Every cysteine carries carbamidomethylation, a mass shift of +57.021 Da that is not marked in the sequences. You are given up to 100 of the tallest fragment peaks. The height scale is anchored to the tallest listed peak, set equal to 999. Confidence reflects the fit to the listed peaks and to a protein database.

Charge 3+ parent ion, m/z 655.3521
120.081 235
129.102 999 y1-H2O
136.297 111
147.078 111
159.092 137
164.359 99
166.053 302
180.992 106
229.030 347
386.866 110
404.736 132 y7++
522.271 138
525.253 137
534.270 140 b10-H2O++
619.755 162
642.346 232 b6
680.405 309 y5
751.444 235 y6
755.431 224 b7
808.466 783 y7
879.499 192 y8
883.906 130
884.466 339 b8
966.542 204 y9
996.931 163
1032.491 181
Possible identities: {"KVDVEALENSAGATYIRK": 0.90}
Calculated monoisotopic mass: 1963.0375 Da | Mass error: -1.5 ppm | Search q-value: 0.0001 | Protein: Signal recognition particle subunit SRP72 (SRP72, O76094) | Taxon: Homo sapiens | Observed mass: 1963.034 Da | Order not shown by the fragments: K1-A6, T14-K18

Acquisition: Species: Homo sapiens. Experimental condition: material: frontal cortex; clinical group: Alzheimer's disease. enzyme=Lys-N. Fragmentation was carried out by HCD, with Orbitrap Eclipse as the instrument.